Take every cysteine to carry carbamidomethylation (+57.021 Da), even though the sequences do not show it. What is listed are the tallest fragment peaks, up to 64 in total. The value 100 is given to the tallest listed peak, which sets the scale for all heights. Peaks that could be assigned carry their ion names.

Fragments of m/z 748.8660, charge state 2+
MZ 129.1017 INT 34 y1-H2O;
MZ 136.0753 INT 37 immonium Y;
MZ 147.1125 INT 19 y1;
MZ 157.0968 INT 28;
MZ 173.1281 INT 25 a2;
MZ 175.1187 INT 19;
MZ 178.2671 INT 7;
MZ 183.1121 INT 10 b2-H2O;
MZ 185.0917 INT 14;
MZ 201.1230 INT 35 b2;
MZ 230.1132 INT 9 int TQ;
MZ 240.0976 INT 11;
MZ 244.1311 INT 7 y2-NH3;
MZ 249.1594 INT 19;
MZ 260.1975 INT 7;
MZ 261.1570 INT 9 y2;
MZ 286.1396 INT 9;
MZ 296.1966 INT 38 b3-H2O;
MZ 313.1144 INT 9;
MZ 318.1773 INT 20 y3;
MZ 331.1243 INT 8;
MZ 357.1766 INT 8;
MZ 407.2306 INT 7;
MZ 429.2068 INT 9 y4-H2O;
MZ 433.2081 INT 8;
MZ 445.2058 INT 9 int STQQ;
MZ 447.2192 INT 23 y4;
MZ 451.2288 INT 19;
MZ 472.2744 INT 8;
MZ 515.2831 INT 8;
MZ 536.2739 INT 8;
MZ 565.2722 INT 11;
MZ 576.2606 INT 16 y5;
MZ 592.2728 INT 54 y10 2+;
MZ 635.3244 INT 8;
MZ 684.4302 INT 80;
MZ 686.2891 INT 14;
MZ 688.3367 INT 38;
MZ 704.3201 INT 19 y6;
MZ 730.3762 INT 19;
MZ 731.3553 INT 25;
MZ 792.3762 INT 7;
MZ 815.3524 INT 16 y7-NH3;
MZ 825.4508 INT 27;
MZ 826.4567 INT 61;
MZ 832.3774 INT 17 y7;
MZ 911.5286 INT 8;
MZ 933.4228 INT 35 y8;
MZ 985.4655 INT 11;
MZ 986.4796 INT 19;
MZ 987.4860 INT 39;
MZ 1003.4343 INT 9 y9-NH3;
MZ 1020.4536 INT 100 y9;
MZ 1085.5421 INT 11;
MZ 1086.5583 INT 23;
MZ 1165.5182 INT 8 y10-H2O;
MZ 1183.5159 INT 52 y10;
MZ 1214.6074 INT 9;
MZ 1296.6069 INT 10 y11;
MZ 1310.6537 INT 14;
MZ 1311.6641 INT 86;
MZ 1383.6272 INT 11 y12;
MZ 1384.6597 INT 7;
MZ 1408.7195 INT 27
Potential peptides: {"ISLYSTQQEEGNK": 0.99}
Modified residues: none
Cleavages seen: 12 of 12
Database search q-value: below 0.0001
From protein: PKD/REJ-like domain-containing protein (g.23473, A0A1B6F428)
Location: 574-586
Neutral mass: 1495.717 Da
Residues the ladder does not order: none

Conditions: Recorded for this sample: organism: Cuerna striata; material: spermatostyles (pooled from several males); extract: SDS-PAGE gel slice, in-gel tryptic digest; fraction: gel slice 2. The enzyme used for digestion was trypsin. What were the spectra measured on? Orbitrap Fusion Lumos.